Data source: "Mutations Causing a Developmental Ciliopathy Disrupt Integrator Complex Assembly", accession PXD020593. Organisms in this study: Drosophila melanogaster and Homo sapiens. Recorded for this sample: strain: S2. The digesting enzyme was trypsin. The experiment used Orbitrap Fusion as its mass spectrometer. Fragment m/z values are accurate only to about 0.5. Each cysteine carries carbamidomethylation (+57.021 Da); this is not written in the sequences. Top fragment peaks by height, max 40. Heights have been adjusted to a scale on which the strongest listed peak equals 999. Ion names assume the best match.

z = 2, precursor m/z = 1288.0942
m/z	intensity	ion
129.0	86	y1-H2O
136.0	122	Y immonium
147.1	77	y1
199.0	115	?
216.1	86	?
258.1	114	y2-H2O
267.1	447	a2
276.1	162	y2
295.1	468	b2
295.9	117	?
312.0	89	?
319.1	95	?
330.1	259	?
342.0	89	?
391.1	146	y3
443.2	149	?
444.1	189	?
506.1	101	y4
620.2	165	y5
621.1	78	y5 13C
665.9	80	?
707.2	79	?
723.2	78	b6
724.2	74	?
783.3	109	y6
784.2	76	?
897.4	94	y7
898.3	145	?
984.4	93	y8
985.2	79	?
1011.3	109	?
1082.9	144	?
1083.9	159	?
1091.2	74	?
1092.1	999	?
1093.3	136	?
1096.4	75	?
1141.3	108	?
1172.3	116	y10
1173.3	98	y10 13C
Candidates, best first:
1. MYVPTMIFGHLLTSSNYNDDEK	99%
Formula: C114H171N27O37S2
Calculated monoisotopic mass: 2574.1771 Da
Error: -1.2 ppm
Bond coverage: 11 of 21
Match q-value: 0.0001
Protein's organism: Drosophila melanogaster
Precursor neutral mass: 2574.174 Da